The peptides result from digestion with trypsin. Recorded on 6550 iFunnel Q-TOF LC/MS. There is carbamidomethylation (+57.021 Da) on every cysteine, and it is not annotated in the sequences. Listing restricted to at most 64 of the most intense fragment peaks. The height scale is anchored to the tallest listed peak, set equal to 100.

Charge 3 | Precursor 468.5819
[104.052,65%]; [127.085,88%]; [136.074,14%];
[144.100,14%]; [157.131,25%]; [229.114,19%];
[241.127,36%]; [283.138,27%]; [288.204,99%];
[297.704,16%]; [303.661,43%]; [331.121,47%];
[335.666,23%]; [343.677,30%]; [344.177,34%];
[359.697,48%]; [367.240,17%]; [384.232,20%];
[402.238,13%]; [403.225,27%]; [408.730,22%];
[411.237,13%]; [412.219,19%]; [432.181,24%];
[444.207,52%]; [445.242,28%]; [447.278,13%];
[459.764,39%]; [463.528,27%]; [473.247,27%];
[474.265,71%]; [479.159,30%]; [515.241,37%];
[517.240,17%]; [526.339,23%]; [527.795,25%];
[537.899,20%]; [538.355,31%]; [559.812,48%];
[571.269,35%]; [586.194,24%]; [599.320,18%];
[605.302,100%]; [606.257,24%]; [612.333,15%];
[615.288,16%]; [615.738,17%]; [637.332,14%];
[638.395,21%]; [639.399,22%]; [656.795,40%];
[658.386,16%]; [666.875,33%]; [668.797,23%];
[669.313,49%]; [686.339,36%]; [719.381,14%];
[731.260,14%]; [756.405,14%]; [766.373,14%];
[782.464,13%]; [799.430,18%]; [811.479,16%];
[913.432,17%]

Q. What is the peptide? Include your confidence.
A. SQDLAK[+43.0058]IMADIR
Match confidence: 90%
Could also be: none close

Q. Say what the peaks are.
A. imm(M) = 104.052 | y2 = 288.204 | b3 = 331.121 | b6++ = 343.677 | y6++ = 359.697 | y3 = 403.225 | b4 = 444.207 | y7++ = 445.242 | y4 = 474.265 | b5 = 515.241 | y5 = 605.302 | b6-NH3 = 669.313 | b6 = 686.339 | b7 = 799.430 | b8-NH3 = 913.432